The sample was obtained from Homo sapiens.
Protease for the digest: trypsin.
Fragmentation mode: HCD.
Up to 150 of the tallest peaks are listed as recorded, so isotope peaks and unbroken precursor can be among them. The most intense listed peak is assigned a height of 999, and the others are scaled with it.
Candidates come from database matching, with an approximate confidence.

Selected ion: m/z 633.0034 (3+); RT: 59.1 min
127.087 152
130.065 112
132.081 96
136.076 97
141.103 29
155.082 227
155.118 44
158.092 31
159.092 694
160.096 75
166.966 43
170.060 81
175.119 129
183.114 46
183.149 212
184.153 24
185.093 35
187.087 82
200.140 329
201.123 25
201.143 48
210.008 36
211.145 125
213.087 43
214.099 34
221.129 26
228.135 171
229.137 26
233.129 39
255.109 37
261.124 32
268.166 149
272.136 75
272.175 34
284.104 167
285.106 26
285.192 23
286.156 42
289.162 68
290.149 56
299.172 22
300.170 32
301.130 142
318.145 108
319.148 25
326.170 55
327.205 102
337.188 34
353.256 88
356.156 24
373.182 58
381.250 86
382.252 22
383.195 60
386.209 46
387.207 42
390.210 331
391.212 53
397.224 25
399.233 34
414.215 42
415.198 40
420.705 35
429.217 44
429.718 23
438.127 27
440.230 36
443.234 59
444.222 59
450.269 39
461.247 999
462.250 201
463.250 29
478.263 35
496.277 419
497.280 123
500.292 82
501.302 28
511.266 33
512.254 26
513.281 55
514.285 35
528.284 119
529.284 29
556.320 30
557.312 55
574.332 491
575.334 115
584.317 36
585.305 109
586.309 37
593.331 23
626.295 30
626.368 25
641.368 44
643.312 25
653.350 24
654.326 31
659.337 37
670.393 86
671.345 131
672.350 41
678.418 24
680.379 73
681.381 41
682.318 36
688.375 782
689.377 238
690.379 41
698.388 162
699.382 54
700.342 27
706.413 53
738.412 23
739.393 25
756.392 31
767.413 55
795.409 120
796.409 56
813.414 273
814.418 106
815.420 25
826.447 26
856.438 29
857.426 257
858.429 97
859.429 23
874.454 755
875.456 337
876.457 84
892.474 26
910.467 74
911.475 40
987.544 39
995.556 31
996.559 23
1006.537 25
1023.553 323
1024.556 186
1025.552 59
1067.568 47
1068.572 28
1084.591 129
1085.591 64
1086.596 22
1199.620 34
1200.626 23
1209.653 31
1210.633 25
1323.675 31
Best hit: GPYPLGIDPIWNLATNR, 0.99
Modified residues: none
Chemical formula: C88H133N23O24
Monoisotopic mass: 1895.9894 Da
Precursor mass error: -0.5 ppm
Share of listed intensity explained: 83%
Measured neutral mass: 1895.988 Da
Stretches of unproven order: G1-P2
Fragment matches: a2 127.087, immonium Y 136.076, b2 155.082, y1-NH3 158.092, immonium W 159.092, immonium W isotope 160.096, y1 175.119, int. PL-CO 183.149, int. PL-CO isotope 184.153, int. DP-CO 185.093, int. NL-CO 200.140, int. NL-CO isotope 201.143, int. PL 211.145, int. DP 213.087, int. NL 228.135, int. NL isotope 229.137, int. PY-CO 233.129, int. PY 261.124, int. PLG 268.166, y2-NH3 272.136, int. IW-CO 272.175, y2 289.162, a3 290.149, int. NLA 299.172, int. IW 300.170, int. WN 301.130, b3 318.145, b3 isotope 319.148, int. IDP 326.170, y3-NH3 373.182, int. PLGI 381.250, int. PLGI isotope 382.252, int. GIDP 383.195, y3 390.210, y3 isotope 391.212, int. PIW 397.224, int. IWN 414.215, b4 415.198, y7-NH3++ 429.217, y7-NH3++ isotope 429.718, y4-H2O 443.234, y4-NH3 444.222, y4 461.247, y4 isotope 462.250, y4 2nd isotope 463.250, int. PLGID 496.277, int. PLGID isotope 497.280, int. PIWN 511.266, int. DPIW 512.254, b5 528.284, b5 isotope 529.284, y5-H2O 556.320, a6 557.312, y5 574.332, y5 isotope 575.334, b6 585.305, b6 isotope 586.309, int. PLGIDP 593.331, int. PYPLGI 641.368, a7 670.393, y6-NH3 671.345, y6-NH3 isotope 672.350, b7-H2O 680.379, b7-H2O isotope 681.381, y6 688.375, y6 isotope 689.377, y6 2nd isotope 690.379, b7 698.388, b8-H2O 795.409, b8-H2O isotope 796.409, b8 813.414, b8 isotope 814.418, b8 2nd isotope 815.420, y7-H2O 856.438, y7-NH3 857.426, y7-NH3 isotope 858.429, y7-NH3 2nd isotope 859.429, y7 874.454, y7 isotope 875.456, y7 2nd isotope 876.457, b9 910.467, b9 isotope 911.475, y8 987.544, a10 995.556, a10 isotope 996.559, b10 1023.553, b10 isotope 1024.556, b10 2nd isotope 1025.552, y9-NH3 1067.568, y9-NH3 isotope 1068.572, y9 1084.591, y9 isotope 1085.591, y9 2nd isotope 1086.596, y10 1199.620, y10 isotope 1200.626, b12 1323.675